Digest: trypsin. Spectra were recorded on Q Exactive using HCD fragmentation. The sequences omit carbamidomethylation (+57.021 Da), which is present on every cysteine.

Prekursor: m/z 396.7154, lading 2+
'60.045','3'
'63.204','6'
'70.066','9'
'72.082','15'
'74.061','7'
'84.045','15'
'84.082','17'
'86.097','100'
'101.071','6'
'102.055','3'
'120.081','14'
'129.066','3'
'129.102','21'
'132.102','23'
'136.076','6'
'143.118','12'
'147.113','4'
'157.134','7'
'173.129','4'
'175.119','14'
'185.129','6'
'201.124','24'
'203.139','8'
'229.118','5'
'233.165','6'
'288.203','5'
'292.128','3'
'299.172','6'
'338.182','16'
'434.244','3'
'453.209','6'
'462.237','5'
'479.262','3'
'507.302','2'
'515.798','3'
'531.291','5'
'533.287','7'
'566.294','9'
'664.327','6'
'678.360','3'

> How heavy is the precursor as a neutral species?
The m/z less the proton mass (1.00728), all multiplied by 2, is 791.416 Da.

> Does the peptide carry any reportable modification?
None.

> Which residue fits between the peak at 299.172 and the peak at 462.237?
Gap of 163.065 observed, consistent with residue mass 163.063 for tyrosine (Y).

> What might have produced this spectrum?
IANYQAI [almost certain]

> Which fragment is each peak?
86.097 = immonium L/I, 132.102 = y1, 84.045 = immonium Q-NH3, 203.139 = y2, 157.134 = a2, 136.076 = immonium Y, 299.172 = b3, 185.129 = b2, 101.071 = immonium Q, 462.237 = b4, 434.244 = a4

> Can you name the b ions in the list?
b2, b3 and b4.

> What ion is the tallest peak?
At m/z 86.097: immonium L/I, corresponding to the immonium ion of leucine or isoleucine.

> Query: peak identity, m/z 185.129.
Ion b2 is the peak at m/z 185.129: the first 2 residues (IA), charge 1+.